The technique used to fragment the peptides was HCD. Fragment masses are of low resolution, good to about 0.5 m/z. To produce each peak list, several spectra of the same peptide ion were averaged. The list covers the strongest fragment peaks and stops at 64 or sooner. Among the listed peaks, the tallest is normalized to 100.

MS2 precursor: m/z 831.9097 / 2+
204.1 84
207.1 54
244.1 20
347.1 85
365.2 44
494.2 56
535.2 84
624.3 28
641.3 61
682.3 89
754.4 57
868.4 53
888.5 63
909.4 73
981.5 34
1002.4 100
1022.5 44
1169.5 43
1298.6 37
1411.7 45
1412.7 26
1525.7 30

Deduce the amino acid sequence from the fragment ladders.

Precursor (2+) at m/z 831.9097: neutral mass 1661.805 Da.

y ions: C-terminus first, starting mass water plus a proton (19.018):
y2 204.1: +185.1 = tentatively A + N, or G + K/Q, order unknown
y(n) 535.2: +331.1 = a gap, not read here
y(n) 682.3: +147.1 = F
y(n) 909.4: +227.1 = tentatively A + R, or K/Q + V, or L/I + N, order unknown
y(n) 1022.5: +113.1 = L/I
y(n) 1169.5: +147.0 = F
y(n) 1298.6: +129.1 = E
y(n) 1411.7: +113.1 = L/I
y(n) 1525.7: +114.0 = N
Mass difference, last y ion to MH+: 137.1 = H

b ladder, starting at 1.007 for a proton, read from the N-terminus:
b(n) 365.2: +364.2 = a gap, not read here
b(n) 494.2: +129.0 = E
b(n) 641.3: +147.1 = F
b(n) 754.4: +113.1 = L/I
b(n) 868.4: +114.0 = N
b(n) 981.5: +113.1 = L/I

Partial sequence: HNLEFLNLF(331.1 Da)(185.1 Da). I and L are not distinguished.

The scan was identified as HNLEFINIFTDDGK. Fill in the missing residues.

TDD accounts for the 331.1 gap (calc. 331.102).
GK accounts for the 185.1 gap (calc. 185.116).
Peptide mass: 1661.805 Da (calculated).

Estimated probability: 0.99
Peak labels: y6 at 682.3, b3-H2O at 347.1, y2 at 204.1, y5 at 535.2, y8 at 909.4, b5 at 641.3, b6 at 754.4, b4 at 494.2, b7 at 868.4, y12 at 1411.7, y9 at 1022.5, b3 at 365.2, y10 at 1169.5, y11 at 1298.6, b8 at 981.5, y13 at 1525.7, b5-NH3 at 624.3, y12 13C at 1412.7